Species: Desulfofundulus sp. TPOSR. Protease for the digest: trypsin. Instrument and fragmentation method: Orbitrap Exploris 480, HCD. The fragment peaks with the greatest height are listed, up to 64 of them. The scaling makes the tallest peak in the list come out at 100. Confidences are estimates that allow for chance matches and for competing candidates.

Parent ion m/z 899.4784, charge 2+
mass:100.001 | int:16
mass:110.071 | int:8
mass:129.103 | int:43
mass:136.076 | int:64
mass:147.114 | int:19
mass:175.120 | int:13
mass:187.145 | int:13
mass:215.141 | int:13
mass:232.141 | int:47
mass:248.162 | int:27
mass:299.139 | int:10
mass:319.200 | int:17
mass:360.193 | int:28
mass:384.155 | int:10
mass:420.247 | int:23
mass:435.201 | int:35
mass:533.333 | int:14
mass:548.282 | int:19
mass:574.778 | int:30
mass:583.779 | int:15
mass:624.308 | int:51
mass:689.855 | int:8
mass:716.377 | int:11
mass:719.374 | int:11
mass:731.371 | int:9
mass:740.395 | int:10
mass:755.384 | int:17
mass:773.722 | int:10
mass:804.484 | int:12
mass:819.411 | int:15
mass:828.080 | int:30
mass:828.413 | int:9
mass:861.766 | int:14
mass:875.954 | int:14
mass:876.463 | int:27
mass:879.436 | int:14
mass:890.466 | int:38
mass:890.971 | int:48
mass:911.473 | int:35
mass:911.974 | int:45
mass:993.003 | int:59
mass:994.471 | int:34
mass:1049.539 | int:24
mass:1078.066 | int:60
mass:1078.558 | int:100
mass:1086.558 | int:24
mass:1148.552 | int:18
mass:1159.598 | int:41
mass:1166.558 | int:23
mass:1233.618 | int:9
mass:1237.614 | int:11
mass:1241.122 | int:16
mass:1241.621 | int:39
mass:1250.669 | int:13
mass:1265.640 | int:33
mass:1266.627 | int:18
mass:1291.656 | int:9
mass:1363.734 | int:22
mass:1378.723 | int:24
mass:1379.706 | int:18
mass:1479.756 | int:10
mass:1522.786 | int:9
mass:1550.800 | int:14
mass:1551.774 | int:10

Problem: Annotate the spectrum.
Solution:
m/z 147.114: y1 +K
m/z 248.162: y2 +T
m/z 319.200: y3 +A
m/z 420.247: y4 +T
m/z 533.333: y5 +L
m/z 804.484: y8 +ATV
m/z 1250.669: y12
m/z 1363.734: y13 +L
m/z 435.201: b3 +RYD
m/z 548.282: b4 +L
m/z 716.377: b6 +PA
m/z 879.436: b7 +Y
m/z 994.471: b8 +D
m/z 1166.558: b10 +AT
m/z 583.779: b10++
m/z 1265.640: b11 +V
m/z 1378.723: b12 +L
m/z 689.855: b12++
m/z 1479.756: b13 +T
m/z 740.395: b13++
m/z 1550.800: b14 +A
m/z 129.103: y1-H2O
m/z 1233.618: y12-NH3
m/z 1148.552: b10-H2O
m/z 574.778: b10-H2O++
m/z 624.308: b11-H2O++
m/z 731.371: b13-H2O++
m/z 890.466: parent-H2O++
m/z 890.971: parent-NH3++
m/z 187.145: int(LT-CO)
m/z 215.141: int(LT)
m/z 136.076: Y immonium

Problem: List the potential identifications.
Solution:
#1 RYDLPAYDATVLTATK, almost certain, 99%

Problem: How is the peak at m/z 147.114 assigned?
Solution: It is y1 at m/z 147.114: the last residue (K), charge 1+.

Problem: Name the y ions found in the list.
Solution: y1, y2, y3, y4, y5, y8, y12 and y13.

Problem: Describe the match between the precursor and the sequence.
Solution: Theory gives m/z 899.4727; the error is then +6.3 ppm.